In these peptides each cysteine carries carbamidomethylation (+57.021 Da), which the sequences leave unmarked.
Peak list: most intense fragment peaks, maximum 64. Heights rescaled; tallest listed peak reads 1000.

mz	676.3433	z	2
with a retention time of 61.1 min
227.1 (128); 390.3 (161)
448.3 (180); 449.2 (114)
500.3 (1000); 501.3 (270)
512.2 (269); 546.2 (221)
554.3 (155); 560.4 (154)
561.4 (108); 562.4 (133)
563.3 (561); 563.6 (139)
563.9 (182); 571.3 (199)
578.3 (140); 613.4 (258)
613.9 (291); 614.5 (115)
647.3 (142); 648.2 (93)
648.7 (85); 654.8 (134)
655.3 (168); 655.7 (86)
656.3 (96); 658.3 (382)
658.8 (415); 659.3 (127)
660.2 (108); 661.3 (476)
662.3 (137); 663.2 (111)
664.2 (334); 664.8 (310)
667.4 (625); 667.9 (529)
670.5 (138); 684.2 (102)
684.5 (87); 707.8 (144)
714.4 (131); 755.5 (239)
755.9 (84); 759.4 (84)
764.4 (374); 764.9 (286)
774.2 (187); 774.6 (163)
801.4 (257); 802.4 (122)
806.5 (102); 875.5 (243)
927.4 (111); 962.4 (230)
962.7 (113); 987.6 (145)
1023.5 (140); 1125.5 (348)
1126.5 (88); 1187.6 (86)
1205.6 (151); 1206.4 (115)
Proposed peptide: LLYSTIDDQQR (0.99)
Chemical formula: C58H94N16O21 | Monoisotopic mass: 1350.6779 Da | Precursor mass error: -4.4 ppm | Share of listed intensity explained: 27% | Bonds covered: 6 of 10 | Source protein: Non-specific serine/threonine protein kinase (AB1Y20_010454, A0AB34IS01) | Protein positions: 1780-1790 | Organism: Prymnesium parvum
Fragment annotation: 667.4 is prec-H2O++; 563.3 is y9++; 661.3 is y5; 1125.5 is y9; 875.5 is y7; 962.4 is y8; 546.2 is y4; 774.2 is y6; 390.3 is b3; 578.3 is b5; 662.3 is y5 isotope; 227.1 is b2; 806.5 is b7; 1126.5 is y9 isotope

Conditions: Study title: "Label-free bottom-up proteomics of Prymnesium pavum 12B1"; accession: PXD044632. Origin (species): Prymnesium parvum. Sample details: strain: 12B1; material: lyophilized cell pellet; extract: tryptic peptides (urea/SDS lysate). For digestion, trypsin was used. Data were collected with CID fragmentation on Orbitrap Fusion. Fragment m/z values are accurate only to about 0.5.